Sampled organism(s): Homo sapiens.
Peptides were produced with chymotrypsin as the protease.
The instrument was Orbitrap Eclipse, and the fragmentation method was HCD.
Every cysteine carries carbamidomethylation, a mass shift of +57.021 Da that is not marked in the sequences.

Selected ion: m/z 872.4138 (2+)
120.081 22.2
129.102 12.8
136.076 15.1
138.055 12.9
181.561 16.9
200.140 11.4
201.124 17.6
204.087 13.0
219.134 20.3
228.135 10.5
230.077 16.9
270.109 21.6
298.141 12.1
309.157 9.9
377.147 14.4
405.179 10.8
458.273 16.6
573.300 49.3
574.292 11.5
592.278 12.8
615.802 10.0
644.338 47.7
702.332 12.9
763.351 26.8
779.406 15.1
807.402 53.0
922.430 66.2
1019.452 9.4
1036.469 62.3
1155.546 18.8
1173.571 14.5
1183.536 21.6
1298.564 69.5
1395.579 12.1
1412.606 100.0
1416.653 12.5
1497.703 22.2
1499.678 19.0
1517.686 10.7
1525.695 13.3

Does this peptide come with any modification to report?
No modification to report.

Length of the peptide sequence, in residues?
Its length is 15 residues.

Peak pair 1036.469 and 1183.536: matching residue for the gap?
A residue mass of 147.068, that of phenylalanine (F), matches the observed gap of 147.067.

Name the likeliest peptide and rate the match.
RTSIDAYDNFDNISL - 0.99

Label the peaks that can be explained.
[(219.134, "y2"), (458.273, "b4"), (573.300, "b5"), (644.338, "b6"), (807.402, "b7"), (922.430, "b8"), (1036.469, "b9"), (1183.536, "b10"), (592.278, "b10++"), (1298.564, "b11"), (1412.606, "b12"), (1525.695, "b13"), (763.351, "b13++"), (201.124, "y2-H2O"), (1019.452, "b9-NH3"), (1395.579, "b12-NH3"), (779.406, "a7"), (1155.546, "a10"), (1497.703, "a13"), (200.140, "internal NI-CO"), (228.135, "internal NI"), (230.077, "internal DN"), (377.147, "internal DNF"), (120.081, "Imm-F"), (136.076, "Imm-Y")]

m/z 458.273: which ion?
You are looking at b4 at m/z 458.273, which corresponds to the first 4 residues (RTSI), charge 1+.

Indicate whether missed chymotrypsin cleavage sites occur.
2, on the C-terminal side of Y7 and F10.